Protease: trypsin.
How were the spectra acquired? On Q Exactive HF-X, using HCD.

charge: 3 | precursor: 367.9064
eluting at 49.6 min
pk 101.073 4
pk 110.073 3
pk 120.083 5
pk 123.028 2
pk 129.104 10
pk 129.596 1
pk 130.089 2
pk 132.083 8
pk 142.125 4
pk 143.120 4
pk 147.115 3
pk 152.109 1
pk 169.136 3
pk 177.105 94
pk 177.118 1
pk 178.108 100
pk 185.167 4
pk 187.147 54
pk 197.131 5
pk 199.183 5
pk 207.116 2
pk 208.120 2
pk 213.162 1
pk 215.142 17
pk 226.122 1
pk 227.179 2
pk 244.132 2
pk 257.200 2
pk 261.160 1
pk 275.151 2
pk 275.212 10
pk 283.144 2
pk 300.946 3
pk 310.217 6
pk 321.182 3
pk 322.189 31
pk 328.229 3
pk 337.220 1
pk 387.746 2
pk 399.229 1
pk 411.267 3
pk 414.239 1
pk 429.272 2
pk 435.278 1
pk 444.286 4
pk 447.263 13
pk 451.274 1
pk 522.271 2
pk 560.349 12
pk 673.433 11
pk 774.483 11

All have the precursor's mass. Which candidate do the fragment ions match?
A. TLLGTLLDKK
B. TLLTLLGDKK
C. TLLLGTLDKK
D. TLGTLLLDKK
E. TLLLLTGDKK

B, peptide TLLTLLGDKK.

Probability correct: 0.99
Marked peaks: 129.104 [y1-H2O], 129.596 [y2-NH3²⁺], 130.089 [y1-NH3], 147.115 [y1], 187.147 [a2], 197.131 [b2-H2O], 215.142 [b2], 257.200 [y2-H2O], 275.212 [y2], 310.217 [b3-H2O], 328.229 [b3], 337.220 [y6²⁺], 387.746 [y7²⁺], 399.229 [int(LLGD)], 411.267 [b4-H2O], 414.239 [int(LGDK)], 435.278 [y8-H2O²⁺], 444.286 [y8²⁺], 447.263 [y4], 560.349 [y5], 673.433 [y6], 774.483 [y7]